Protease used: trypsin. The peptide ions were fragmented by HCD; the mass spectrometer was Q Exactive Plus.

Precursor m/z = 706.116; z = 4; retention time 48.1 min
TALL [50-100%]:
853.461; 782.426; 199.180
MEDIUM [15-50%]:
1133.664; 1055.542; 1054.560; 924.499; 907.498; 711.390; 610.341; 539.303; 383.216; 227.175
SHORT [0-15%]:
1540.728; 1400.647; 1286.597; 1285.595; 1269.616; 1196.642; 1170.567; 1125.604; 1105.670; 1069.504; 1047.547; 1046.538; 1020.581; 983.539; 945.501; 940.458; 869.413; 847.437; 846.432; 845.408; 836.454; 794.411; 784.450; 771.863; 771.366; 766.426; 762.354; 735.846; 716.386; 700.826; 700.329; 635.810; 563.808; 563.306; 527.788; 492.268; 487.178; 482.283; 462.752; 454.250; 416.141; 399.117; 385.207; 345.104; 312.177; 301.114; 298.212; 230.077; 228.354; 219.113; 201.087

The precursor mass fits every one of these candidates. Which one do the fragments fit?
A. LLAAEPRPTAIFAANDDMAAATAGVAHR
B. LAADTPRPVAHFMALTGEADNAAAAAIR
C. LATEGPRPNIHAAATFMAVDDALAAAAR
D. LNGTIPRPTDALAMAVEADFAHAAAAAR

It is A, LLAAEPRPTAIFAANDDMAAATAGVAHR. Totals of matched b and y ions: 20 for A, 1 for B, 0 for C and 1 for D.

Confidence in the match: 0.99
Assigned peaks:
* 312.177 = y2
* 383.216 = y3
* 482.283 = y4
* 539.303 = y5
* 610.341 = y6
* 711.390 = y7
* 782.426 = y8
* 853.461 = y9
* 924.499 = y10
* 462.752 = y10^2
* 1055.542 = y11
* 1170.567 = y12
* 1285.595 = y13
* 700.329 = y14^2
* 735.846 = y15^2
* 771.366 = y16^2
* 227.175 = b2
* 298.212 = b3
* 1020.581 = b10
* 1133.664 = b11
* 762.354 = y16-H2O^2
* 199.180 = a2
* 1105.670 = a11
* 201.087 = internal-AE
* 219.113 = internal-FA
* 230.077 = internal-ND
* 301.114 = internal-AND
* 345.104 = internal-NDD
* 385.207 = internal-LAAE
* 416.141 = internal-ANDD
* 700.826 = y14^2+i
* 1286.597 = y13+i